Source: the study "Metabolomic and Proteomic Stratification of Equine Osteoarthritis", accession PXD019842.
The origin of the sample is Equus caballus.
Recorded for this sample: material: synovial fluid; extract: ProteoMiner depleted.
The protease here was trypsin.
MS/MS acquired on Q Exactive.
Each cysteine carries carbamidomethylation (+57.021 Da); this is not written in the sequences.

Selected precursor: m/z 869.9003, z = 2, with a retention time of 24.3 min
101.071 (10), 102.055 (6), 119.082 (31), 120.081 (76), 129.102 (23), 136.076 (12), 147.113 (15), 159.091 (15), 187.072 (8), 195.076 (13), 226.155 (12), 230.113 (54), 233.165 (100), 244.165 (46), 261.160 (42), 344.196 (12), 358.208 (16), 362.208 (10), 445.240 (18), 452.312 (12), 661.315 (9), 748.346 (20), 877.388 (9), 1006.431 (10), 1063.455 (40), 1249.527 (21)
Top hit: FITQWGEESSESNPK
Assignment confidence: very high, 99%
Molecular formula: C76H111N19O28; Calculated mass: 1737.7846 Da; Precursor error: +0.8 ppm; Intensity explained: 89%; Bond coverage: 12 of 14
Identified fragments: 101.071: imm. Q, 102.055: imm. E, 120.081: imm. F, 129.102: y1-H2O, 147.113: y1, 159.091: imm. W, 187.072: internal-GE, 226.155: y2-H2O, 230.113: internal-TQ, 233.165: a2, 244.165: y2, 261.160: b2, 344.196: b3-H2O, 358.208: y3, 362.208: b3, 445.240: y4, 661.315: y6, 748.346: y7, 877.388: y8, 1006.431: y9, 1063.455: y10, 1249.527: y11